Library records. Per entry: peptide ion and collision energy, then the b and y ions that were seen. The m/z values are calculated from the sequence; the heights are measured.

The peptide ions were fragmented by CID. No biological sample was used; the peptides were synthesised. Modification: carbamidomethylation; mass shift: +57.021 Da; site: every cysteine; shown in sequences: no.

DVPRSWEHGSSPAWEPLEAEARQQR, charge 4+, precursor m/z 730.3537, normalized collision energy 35
215.1026	3	b2
216.1217	1	y3^2
220.1296	1	y5^3
263.1438	1	y6^3
278.1479	2	b5^2
294.1722	2	y4^2
303.1775	4	y2
312.1554	3	b3
329.6908	52	y5^2
329.8371	52	y8^3
336.4946	2	b8^3
355.5018	8	b9^3
367.5317	1	y9^3
371.1876	2	b6^2
384.5125	5	b10^3
394.2121	2	y6^2
399.8827	5	y10^3
413.5231	4	b11^3
429.7307	46	y7^2
431.2361	11	y3
468.2565	11	b4
469.5531	20	b13^3
504.2383	109	b8^2
504.9233	76	y12^3
528.6024	8	y13^3
531.5795	6	b14^3
550.7940	6	y9^2
555.2885	10	b5
574.5938	11	b15^3
576.2651	49	b10^2
587.3372	9	y4
599.3204	159	y10^2
619.7811	62	b11^2
644.6393	10	b17^3
658.3743	29	y5
663.8417	53	y11^2
668.3074	50	b12^2
687.6536	12	b18^3
703.8260	64	b13^2
711.3326	20	b19^3
741.3679	22	b6
754.3468	20	b20^3
756.8813	249	y12^2
787.4169	11	y6
788.7087	15	y20^3
792.3999	132	y13^2
796.8657	37	b14^2
817.7194	20	y21^3
830.0595	15	b22^3
840.9263	999	y14^2
858.4540	25	y7
861.3870	107	b15^2
869.7531	10	y22^3
870.4105	172	b7
872.7457	27	b23^3
884.4423	297	y15^2
902.1040	309	y23^3
909.9133	31	b16^2
915.4319	24	b24^3
927.9583	244	y16^2
956.4690	596	y17^2
966.4554	11	b17^2
987.4966	8	y8
1007.4694	48	b8
1024.9985	26	y18^2
1030.9767	12	b18^2
1064.4908	6	b9
1066.4952	6	b19^2
1089.5198	3	y19^2
1100.5807	2	y9
1131.0165	27	b20^2
1151.5228	6	b10
1166.5350	1	b21^2
1182.5594	4	y20^2
1197.6334	6	y10
1226.0754	1	y21^2
1238.5549	19	b11
1244.5857	1	b22^2
1308.6150	1	b23^2
1326.6760	1	y11
1352.6523	1	y23^2
1372.6442	1	b24^2
1402.1866	1	y24^2
1406.6448	1	b13
1512.7554	1	y12
1583.7925	1	y13
1592.7241	1	b14
1680.8452	1	y14
1721.7666	1	b15

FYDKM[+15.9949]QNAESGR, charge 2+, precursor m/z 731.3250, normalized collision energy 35
232.1404	36	y2
311.1390	83	b2
319.1725	431	y3
426.1660	214	b3
448.2150	261	y4
454.6982	14	y8^2
472.2025	6	b7^2
518.7457	999	y9^2
519.2521	999	y5
554.2609	232	b4
572.2424	3	b9^2
576.2591	863	y10^2
633.2951	352	y6
644.2692	10	b11^2
657.7908	236	y11^2
701.2963	274	b5
761.3536	672	y7
829.3549	106	b6
908.3890	938	y8
943.3978	107	b7
1014.4349	107	b8
1036.4840	137	y9
1143.4775	187	b9
1151.5110	228	y10
1230.5095	31	b10
1287.5310	22	b11
1314.5743	4	y11

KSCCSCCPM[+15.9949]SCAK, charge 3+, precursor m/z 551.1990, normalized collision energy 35
216.1343	18	b2
218.1499	11	y2
233.1099	5	y4^2
312.1174	43	b5^2
355.1540	637	y6^2
376.1649	19	b3
378.1806	87	y3
392.1328	129	b6^2
435.1693	198	y7^2
465.2126	130	y4
472.1481	382	b7^2
515.1847	175	y8^2
536.1956	83	b4
594.1921	63	b9^2
612.2480	43	y5
623.2276	52	b5
638.7160	72	y10^2
709.3008	999	y6
717.7235	50	b11^2
718.7313	39	y11^2
753.2421	148	b12^2
783.2582	130	b6
869.3314	128	y7
943.2889	177	b7

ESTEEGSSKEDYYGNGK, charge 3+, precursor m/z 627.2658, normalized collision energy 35
188.1030	1	y4^2
204.1343	7	y2
217.0819	7	b2
269.6346	21	y5^2
318.1296	11	b3
318.1772	11	y3
351.1663	47	y6^2
375.1987	199	y4
408.6798	37	y7^2
447.1722	5	b4
468.2013	7	b9^2
473.2010	37	y8^2
532.7225	12	b10^2
537.2485	51	y9^2
538.2620	359	y5
576.2148	9	b5
580.7646	197	y10^2
590.2360	22	b11^2
633.2362	1	b6
652.7913	999	y12^2
671.7677	17	b12^2
701.3253	153	y6
717.3126	562	y13^2
720.2682	1	b7
753.2994	20	b13^2
781.8101	118	b14^2
781.8339	118	y14^2
807.3003	3	b8
816.3522	148	y7
832.3577	130	y15^2
838.8315	4	b15^2
875.8738	7	y16^2
935.3953	2	b9
945.3948	106	y8
1064.4379	1	b10
1073.4899	1	y9
1160.5219	1	y10
1179.4647	2	b11
1247.5538	1	y11
1342.5281	1	b12

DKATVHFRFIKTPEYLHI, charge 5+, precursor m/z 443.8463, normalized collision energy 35
132.1019	28	y1
135.0840	1	y2^2
158.0868	1	b3^2
218.1186	2	b6^3
244.1292	30	b2
258.1448	4	b5^2
267.1414	1	b7^3
269.1608	62	y2
273.1577	22	y4^2
315.1663	15	b3
319.1751	13	b8^3
326.6743	34	b6^2
334.1869	3	y8^3
368.1979	5	b9^3
382.2449	90	y3
386.2054	150	y6^2
400.2085	32	b7^2
405.8926	11	b10^3
416.2140	68	b4
420.9044	770	y10^3
436.7292	530	y7^2
472.9381	22	y11^3
482.2735	88	b12^3
500.7767	9	y8^2
515.2824	264	b5
521.9609	999	y12^3
545.3082	169	y4
551.7933	32	b9^2
557.6386	43	b14^3
567.6472	318	y13^3
600.6700	72	y14^3
608.3353	45	b10^2
611.9930	75	b15^3
630.8530	21	y10^2
634.3526	44	y15^3
652.3413	8	b6
658.0316	15	y16^3
672.3828	45	b11^2
674.3508	20	y5
695.3740	2	b17^3
700.7299	2	y17^3
708.9036	4	y11^2
722.9066	12	b12^2
771.4036	32	y6
771.4330	32	b13^2
782.4377	6	y12^2
835.9543	9	b14^2
872.4512	4	y7
900.5014	2	y14^2
917.4860	9	b15^2
1000.5462	1	y8
1102.5792	1	b9
1260.6987	1	y10

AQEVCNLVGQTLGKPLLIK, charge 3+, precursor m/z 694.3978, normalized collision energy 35
200.1030	175	b2
260.1969	23	y2
292.2125	4	y5^2
329.1456	502	b3
356.2600	5	y6^2
373.2809	23	y3
384.7707	43	y7^2
428.2140	298	b4
441.3128	37	y8^2
486.3650	14	y4
491.8366	114	y9^2
555.8659	74	y10^2
583.4178	204	y5
584.3766	999	y11^2
588.2446	210	b5
633.9108	881	y12^2
702.2875	10	b6
711.5127	33	y6
747.4743	990	y14^2
749.8878	11	b14^2
768.5342	272	y7
798.4141	122	b15^2
815.3716	96	b7
854.9562	24	b16^2
881.6182	77	y8
914.4400	102	b8
971.4615	10	b9
982.6660	76	y9
1005.5745	13	y18^2
1099.5200	26	b10
1110.7245	17	y10
1167.7460	98	y11
1200.5677	17	b11
1266.8143	24	y12
1313.6519	4	b12
1370.6732	1	b13
1379.8984	2	y13
1493.9414	9	y14
1498.7682	2	b14

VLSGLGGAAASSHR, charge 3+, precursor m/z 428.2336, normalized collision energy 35
175.1190	19	y1
200.1086	2	y3^2
213.1598	999	b2
243.6246	22	y4^2
279.1432	48	y5^2
300.1918	82	b3
312.1779	23	y2
314.6617	24	y6^2
350.1803	9	y7^2
357.2133	29	b4
378.6910	33	y8^2
399.2099	72	y3
407.2017	329	y9^2
463.7438	89	y10^2
470.2973	47	b5
486.2419	104	y4
492.2545	419	y11^2
527.3188	665	b6
554.7909	9	b13^2
557.2791	62	y5
584.3402	59	b7
592.3126	699	y13^2
628.3162	30	y6
655.3774	7	b8
699.3533	4	y7
726.4145	15	b9
756.3748	7	y8
797.4516	3	b10
813.3962	13	y9
983.5017	1	y11

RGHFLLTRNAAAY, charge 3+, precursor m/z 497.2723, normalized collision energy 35
176.0980	2	b3^2
182.0812	396	y1
214.1299	3	b2
249.6322	47	b4^2
253.1183	210	y2
306.1743	174	b5^2
324.1554	22	y3
333.1719	3	y6^2
351.1888	68	b3
362.7163	82	b6^2
383.6957	8	y7^2
395.1925	5	y4
413.2401	336	b7^2
440.2378	27	y8^2
491.2907	5	b8^2
498.2572	2	b4
509.2354	5	y5
548.3121	27	b9^2
570.3140	22	y10^2
583.8307	163	b10^2
611.3412	92	b5
619.3492	999	b11^2
665.3365	29	y6
667.3542	1	y12^2
724.4253	13	b6
766.3842	98	y7
825.4730	2	b7
879.4683	121	y8
992.5524	10	y9
1139.6207	1	y10

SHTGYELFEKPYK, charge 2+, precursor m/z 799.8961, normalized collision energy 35
225.0982	85	b2
310.1761	58	y2
326.1459	176	b3
338.1403	9	b6^2
383.1674	50	b4
394.6823	33	b7^2
406.2211	246	y6^2
407.2289	596	y3
468.2165	20	b8^2
527.2844	46	y8^2
535.3239	639	y4
546.2307	122	b5
608.8160	47	y9^2
637.3268	61	y10^2
645.3117	27	b11^2
664.3665	175	y5
675.2733	224	b6
687.8506	394	y11^2
726.8433	321	b12^2
756.3801	313	y12^2
788.3574	246	b7
811.4349	243	y6
924.5189	332	y7
935.4258	307	b8
1053.5615	345	y8
1064.4684	903	b9
1192.5634	593	b10
1216.6249	128	y9
1273.6464	999	y10
1289.6161	10	b11
1374.6940	927	y11
1452.6794	69	b12

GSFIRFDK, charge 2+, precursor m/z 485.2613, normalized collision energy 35
145.0608	22	b2
147.1128	112	y1
262.1397	86	y2
281.1608	1	b5^2
283.1583	2	y4^2
292.1292	83	b3
339.7003	59	y5^2
354.6950	150	b6^2
405.2133	39	b4
409.2082	145	y3
412.2085	11	b7^2
413.2345	997	y6^2
456.7505	322	y7^2
561.3143	208	b5
565.3093	414	y4
678.3933	503	y5
708.3828	231	b6
823.4097	999	b7
825.4617	263	y6
912.4938	1	y7

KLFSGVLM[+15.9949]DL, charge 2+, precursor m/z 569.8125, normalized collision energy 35
242.1863	60	b2
247.1288	417	y2
267.1577	5	b5^2
316.6920	1	b6^2
373.2340	14	b7^2
389.2547	365	b3
394.1642	487	y3
446.7517	107	b8^2
476.2867	151	b4
504.2652	804	b9^2
507.2483	904	y4
533.3082	62	b5
606.3167	39	y5
632.3766	999	b6
663.3382	115	y6
745.4607	656	b7
750.3702	463	y7
892.4961	853	b8
897.4387	150	y8
1007.5230	226	b9
1010.5227	4	y9